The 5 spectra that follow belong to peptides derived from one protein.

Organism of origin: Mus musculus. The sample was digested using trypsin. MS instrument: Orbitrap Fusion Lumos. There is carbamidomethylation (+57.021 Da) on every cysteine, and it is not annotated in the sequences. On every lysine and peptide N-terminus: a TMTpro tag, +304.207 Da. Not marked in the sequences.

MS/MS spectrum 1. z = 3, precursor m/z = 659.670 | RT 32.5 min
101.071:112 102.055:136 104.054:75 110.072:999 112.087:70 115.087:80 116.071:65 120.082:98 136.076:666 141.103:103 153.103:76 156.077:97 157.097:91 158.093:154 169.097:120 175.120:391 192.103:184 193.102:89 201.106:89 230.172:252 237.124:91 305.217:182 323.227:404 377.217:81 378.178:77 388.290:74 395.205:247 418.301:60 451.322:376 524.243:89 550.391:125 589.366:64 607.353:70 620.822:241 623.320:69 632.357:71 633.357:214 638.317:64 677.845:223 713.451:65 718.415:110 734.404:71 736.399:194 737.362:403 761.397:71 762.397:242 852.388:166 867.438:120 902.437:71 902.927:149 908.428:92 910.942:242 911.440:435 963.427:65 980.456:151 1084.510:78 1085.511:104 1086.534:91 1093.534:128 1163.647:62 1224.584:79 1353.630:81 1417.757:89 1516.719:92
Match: RYEMLQDNVEGYR
Assignment confidence: high
Next best: none
Fragment annotation: Q immonium 101.071, E immonium 102.055, M immonium 104.054, R-17 immonium 112.087, Y immonium 136.076, y1-17 158.093, y1 175.120, intact tag 305.217, b3^2 377.217, y3-17 378.178, y3 395.205, y4 524.243, b2-17 607.353, b7^2 620.822, y5 623.320, b8^2 677.845, b3-17 736.399, y6 737.362, y7 852.388, b4-17 867.438, y8-17 963.427, y8 980.456, y9 1093.534, y10 1224.584, y11 1353.630

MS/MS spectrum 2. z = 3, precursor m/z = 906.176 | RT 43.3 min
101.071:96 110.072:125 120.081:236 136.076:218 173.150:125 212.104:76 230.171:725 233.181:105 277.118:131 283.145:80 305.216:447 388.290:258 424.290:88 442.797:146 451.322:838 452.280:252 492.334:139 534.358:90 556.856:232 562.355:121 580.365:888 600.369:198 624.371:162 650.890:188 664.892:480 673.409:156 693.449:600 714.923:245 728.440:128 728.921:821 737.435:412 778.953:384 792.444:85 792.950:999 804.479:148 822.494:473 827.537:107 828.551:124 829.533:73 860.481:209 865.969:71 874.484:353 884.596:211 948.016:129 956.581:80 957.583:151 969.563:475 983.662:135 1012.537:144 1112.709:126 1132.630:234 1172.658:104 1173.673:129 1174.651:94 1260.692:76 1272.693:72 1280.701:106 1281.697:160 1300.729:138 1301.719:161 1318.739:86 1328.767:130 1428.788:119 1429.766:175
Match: FKVESEQQYFEIEK
Assignment confidence: high
Next best: none
Fragment annotation: Q immonium 101.071, F immonium 120.081, Y immonium 136.076, int(FE) 277.118, intact tag 305.216, a1 424.290, b2^2 442.797, y1 451.322, b1 452.280, b3^2 492.334, b4^2 556.856, y2-18 562.355, y2 580.365, b5^2 600.369, b6^2 664.892, y3 693.449, b7^2 728.921, b8^2 792.950, y4-18 804.479, y4 822.494, b9-17^2 865.969, b9^2 874.484, b2 884.596, b10^2 948.016, y5 969.563, b3 983.662, b11^2 1012.537, b4 1112.709, y6 1132.630, y7 1260.692, b6 1328.767

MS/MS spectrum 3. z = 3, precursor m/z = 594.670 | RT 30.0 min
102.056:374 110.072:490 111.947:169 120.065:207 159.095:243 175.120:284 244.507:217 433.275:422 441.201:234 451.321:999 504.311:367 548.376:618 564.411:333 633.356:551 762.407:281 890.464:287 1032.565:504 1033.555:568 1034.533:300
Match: QAEEQVNDLK
Assignment confidence: high
Next best: none
Fragment annotation: E immonium 102.056, b1 433.275, y1 451.321, b2 504.311, y2 564.411, b3 633.356, b4 762.407, b5 890.464

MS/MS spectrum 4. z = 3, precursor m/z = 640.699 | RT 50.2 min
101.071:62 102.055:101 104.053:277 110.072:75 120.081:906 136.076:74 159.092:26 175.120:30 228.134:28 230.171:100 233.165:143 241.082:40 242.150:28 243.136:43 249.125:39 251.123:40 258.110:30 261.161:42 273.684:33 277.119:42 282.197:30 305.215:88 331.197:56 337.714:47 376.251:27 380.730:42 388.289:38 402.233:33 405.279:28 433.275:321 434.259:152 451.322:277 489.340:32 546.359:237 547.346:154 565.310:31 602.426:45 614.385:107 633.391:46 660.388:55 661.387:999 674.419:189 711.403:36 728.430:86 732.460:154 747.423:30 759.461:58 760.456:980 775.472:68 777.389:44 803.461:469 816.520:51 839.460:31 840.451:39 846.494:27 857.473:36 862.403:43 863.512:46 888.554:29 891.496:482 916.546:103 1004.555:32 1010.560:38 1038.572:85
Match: QLQEIFENYK
Assignment confidence: high
Next best: none
Fragment annotation: Q immonium 101.071, E immonium 102.055, F immonium 120.081, Y immonium 136.076, intact tag 305.215, a1 405.279, b1 433.275, y1 451.322, b2 546.359, y2 614.385, b3 674.419, y3-17 711.403, y3 728.430, a4 775.472, b4 803.461, y4-18 839.460, y4-17 840.451, y4 857.473, a5 888.554, b5 916.546

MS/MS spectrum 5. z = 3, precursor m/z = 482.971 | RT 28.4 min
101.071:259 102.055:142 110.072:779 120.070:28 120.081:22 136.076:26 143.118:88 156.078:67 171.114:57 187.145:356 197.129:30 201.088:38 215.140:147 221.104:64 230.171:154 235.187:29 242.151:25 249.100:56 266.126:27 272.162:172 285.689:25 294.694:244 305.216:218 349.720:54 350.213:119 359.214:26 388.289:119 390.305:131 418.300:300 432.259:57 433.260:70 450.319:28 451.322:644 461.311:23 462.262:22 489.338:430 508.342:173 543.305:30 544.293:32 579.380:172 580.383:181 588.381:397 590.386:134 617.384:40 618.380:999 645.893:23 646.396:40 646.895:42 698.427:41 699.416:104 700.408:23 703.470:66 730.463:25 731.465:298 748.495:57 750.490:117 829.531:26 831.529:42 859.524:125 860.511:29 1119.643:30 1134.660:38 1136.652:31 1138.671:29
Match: IAELQHK
Assignment confidence: high
Next best: none
Fragment annotation: Q immonium 101.071, E immonium 102.055, H immonium 110.072, int(AE) 201.088, int(LQ) 242.151, int(QH) 266.126, y2^2 294.694, intact tag 305.216, y3-17^2 350.213, a1 390.305, b1 418.300, y1 451.322, b2 489.338, y2 588.381, a3 590.386, b3 618.380, y3-18 698.427, y3-17 699.416, a4 703.470, b4 731.465, y4 829.531, a5 831.529, b5 859.524

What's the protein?
Nucleoprotein TPR (Tpr, F6ZDS4).